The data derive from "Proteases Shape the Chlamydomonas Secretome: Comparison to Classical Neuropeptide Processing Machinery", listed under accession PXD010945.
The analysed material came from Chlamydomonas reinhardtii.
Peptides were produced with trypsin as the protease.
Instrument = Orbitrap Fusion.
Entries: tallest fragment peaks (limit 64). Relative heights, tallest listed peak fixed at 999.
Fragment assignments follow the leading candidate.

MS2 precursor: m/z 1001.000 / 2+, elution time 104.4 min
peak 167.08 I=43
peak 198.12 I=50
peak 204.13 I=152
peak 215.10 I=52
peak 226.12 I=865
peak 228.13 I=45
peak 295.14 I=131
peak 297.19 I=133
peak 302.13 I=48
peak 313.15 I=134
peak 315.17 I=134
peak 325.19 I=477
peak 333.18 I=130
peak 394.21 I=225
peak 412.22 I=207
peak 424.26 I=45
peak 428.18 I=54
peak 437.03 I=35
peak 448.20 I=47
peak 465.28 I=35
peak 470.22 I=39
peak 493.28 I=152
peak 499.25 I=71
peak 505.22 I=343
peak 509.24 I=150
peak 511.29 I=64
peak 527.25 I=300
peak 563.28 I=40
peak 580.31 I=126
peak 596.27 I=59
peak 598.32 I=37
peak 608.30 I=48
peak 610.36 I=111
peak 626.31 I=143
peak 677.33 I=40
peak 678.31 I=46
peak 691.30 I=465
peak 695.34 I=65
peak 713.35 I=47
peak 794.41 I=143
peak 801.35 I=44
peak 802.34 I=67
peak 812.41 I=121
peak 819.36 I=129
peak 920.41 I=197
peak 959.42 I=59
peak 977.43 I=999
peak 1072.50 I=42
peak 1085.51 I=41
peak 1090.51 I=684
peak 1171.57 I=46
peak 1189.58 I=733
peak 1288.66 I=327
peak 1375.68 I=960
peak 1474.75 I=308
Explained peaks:
mz,ion
198.12,internal PQ-CO
204.13,y2
215.10,b2
226.12,internal PQ
228.13,internal QV
295.14,internal SPQ-H2O
302.13,b3
313.15,internal SPQ
315.17,y3-H2O
325.19,internal PQV
333.18,y3
412.22,internal SPQV
428.18,internal DSPQ
448.20,y4
499.25,a5
505.22,y5
509.24,b5-H2O
511.29,internal PQVSV
527.25,b5
598.32,a6
608.30,b6-H2O
626.31,b6
691.30,y6
695.34,b7-H2O
713.35,b7
794.41,b8-H2O
801.35,y7-H2O
802.34,y7-NH3
812.41,b8
819.36,y7
920.41,y8
959.42,y9-H2O
977.43,y9
1072.50,y10-H2O
1090.51,y10
1171.57,y11-H2O
1189.58,y11
1288.66,y12
1375.68,y13
1474.75,y14
Peptide: VDSPQVSVVLGTQWGDEGK
Chance of being right: 0.99
Formula: C87H137N23O31
Calculated monoisotopic mass: 1999.9851 Da
Share of listed intensity explained: 89%
Protein: Adenylosuccinate synthetase, chloroplastic (PURA, A8IW34)
Position in protein: 30-48
Observed mass: 1999.985 Da
Order taken from the database: V1-D2, P4-Q5, G18-K19